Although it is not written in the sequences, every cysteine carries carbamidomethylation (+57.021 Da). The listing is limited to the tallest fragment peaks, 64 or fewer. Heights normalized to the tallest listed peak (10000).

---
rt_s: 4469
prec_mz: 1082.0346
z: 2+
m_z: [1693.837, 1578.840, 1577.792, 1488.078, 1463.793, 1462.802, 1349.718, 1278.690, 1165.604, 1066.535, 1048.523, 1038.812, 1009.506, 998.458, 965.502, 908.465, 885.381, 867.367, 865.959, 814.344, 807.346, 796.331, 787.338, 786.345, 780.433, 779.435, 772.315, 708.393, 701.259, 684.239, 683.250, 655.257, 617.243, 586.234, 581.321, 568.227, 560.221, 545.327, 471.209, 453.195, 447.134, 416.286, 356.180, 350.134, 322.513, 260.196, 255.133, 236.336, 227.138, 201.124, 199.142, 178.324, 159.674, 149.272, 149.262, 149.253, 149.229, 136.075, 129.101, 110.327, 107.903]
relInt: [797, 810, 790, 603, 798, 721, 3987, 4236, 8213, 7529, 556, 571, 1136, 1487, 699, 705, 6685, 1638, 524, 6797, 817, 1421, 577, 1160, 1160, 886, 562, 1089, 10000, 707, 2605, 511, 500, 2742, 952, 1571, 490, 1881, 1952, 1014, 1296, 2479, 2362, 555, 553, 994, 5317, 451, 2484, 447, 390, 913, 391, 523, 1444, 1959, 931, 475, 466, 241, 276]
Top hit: [Delta:H(2)C(2)]-LDTDDDLAIVGTEAYEGVIK (good)
Modifications: an acetaldehyde adduct on the N-terminus
Calculated monoisotopic mass: 2162.0631 Da
Precursor mass error: -3.9 ppm
Backbone bonds with an ion: 16 of 19
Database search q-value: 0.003
Protein's organism: Methanococcus maripaludis
Measured neutral mass: 2162.055 Da
Matched peaks: 260.196 [y2 +IK] | 416.286 [y4 +GV] | 545.327 [y5 +E] | 708.393 [y6 +Y] | 779.435 [y7 +A] | 908.465 [y8 +E] | 1009.506 [y9 +T] | 1066.535 [y10 +G] | 1165.604 [y11 +V] | 1278.690 [y12 +I] | 1349.718 [y13 +A] | 1462.802 [y14 +L] | 255.133 [b2 +[Delta:H(2)C(2)]-LD] | 356.180 [b3 +T] | 471.209 [b4 +D] | 586.234 [b5 +D] | 701.259 [b6 +D] | 814.344 [b7 +L] | 885.381 [b8 +A] | 998.458 [b9 +I] | 129.101 [y1-H2O] | 1048.523 [y10-H2O] | 453.195 [b4-H2O] | 568.227 [b5-H2O] | 683.250 [b6-H2O] | 796.331 [b7-H2O] | 867.367 [b8-H2O] | 227.138 [a2] | 786.345 [a7] | 350.134 [internal YEG] | 447.134 [internal DTDD] | 136.075 [imm. Y] | 1463.793 [y14 iso1]

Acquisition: Material from Methanococcus maripaludis was analysed. Strep-tagged bait proteins purified on Strep-Tactin resin; bait-containing fractions combined and processed (some as gel bands); LC-MS/MS on Orbitrap Fusion Lumos. Conditions of this sample: material: Strep-Tactin affinity-purified protein complexes. Cleavage enzyme: trypsin. Acquisition instrument: Orbitrap Fusion Lumos.